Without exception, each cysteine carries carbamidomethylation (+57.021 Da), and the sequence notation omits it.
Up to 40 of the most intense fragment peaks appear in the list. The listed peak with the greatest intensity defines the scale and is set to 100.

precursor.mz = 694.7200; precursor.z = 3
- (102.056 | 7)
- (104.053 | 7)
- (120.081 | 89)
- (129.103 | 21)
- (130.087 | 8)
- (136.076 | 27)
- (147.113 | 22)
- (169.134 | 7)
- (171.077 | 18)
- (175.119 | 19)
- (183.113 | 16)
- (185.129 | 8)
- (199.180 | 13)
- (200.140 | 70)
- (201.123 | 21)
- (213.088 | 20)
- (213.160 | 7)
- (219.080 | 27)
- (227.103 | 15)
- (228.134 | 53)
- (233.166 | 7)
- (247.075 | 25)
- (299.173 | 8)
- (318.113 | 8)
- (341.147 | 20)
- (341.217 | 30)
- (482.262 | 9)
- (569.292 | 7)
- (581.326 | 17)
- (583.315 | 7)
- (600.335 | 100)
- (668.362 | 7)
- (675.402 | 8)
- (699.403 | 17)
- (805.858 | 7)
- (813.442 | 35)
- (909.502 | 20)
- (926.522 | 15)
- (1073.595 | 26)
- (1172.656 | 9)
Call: NLISPDLGVVFLNVPENLK as its M+1 isotope
Confidence: high, 90%
Elemental formula: C96H157N23O28; Calculated mass: 2080.1568 Da; Explained intensity: 75%; Bonds covered: 9 of 18; Species: Homo sapiens
What each peak is: [(102.06, "E immonium"), (120.08, "F immonium"), (129.10, "y1-H2O"), (130.09, "y1-NH3"), (147.11, "y1"), (183.11, "internal IS-H2O"), (200.14, "a2"), (201.12, "internal IS"), (213.09, "internal PD"), (227.10, "internal PE"), (228.13, "b2"), (341.15, "internal PEN"), (341.22, "b3"), (482.26, "internal PDLGV"), (581.33, "internal PDLGVV"), (583.32, "y5-NH3"), (600.34, "y5"), (699.40, "y6"), (813.44, "y7"), (909.50, "b9"), (926.52, "y8"), (1073.60, "y9"), (1172.66, "y10")]

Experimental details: Material from Homo sapiens was analysed. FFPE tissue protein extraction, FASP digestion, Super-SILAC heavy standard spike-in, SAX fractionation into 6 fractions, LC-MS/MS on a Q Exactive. Recorded for this sample: material: prostate tissue, FFPE radical prostatectomy; method: Super-SILAC spike-in standard, Q Exactive; extract: whole cell protein extract, FASP digest, SAX fractionation. Protease used: trypsin. The method of fragmentation was HCD.